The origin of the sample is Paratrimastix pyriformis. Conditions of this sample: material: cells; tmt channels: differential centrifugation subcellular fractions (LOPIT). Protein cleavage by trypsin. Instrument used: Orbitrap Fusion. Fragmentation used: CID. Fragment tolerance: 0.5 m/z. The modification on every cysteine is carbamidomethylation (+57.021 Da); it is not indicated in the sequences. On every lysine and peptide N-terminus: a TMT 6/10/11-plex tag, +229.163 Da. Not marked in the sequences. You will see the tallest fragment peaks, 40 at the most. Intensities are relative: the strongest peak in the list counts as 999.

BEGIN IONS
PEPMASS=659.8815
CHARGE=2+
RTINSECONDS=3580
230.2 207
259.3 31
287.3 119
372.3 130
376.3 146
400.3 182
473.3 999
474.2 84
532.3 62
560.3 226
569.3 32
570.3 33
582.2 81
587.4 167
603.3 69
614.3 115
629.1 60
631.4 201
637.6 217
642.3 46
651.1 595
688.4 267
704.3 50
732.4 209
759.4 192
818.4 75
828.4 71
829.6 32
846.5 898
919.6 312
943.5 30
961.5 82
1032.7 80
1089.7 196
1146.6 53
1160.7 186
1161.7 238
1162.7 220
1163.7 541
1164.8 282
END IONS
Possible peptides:
  GLCATNPK [almost certain]
Calculated mass: 1317.7481 Da
Mass error: +0.3 ppm
Matched intensity: 67%
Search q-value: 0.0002
Source protein: Clathrin heavy chain (PAPYR_10260, A0ABQ8U846)
Taxon: Paratrimastix pyriformis
Neutral mass: 1317.748 Da
Order not fixed by the main ion series: none
Assignments: 259.3 = a1, 287.3 = b1, 372.3 = a2, 376.3 = y1, 400.3 = b2, 473.3 = y2, 474.2 = y2 iso1, 532.3 = a3, 560.3 = b3, 569.3 = y3-H2O, 570.3 = y3-NH3, 587.4 = y3, 603.3 = a4, 631.4 = b4, 651.1 = p-H2O(2+), 688.4 = y4, 704.3 = a5, 732.4 = b5, 759.4 = y5, 818.4 = a6, 828.4 = b6-H2O, 846.5 = b6, 919.6 = y6, 943.5 = b7, 1032.7 = y7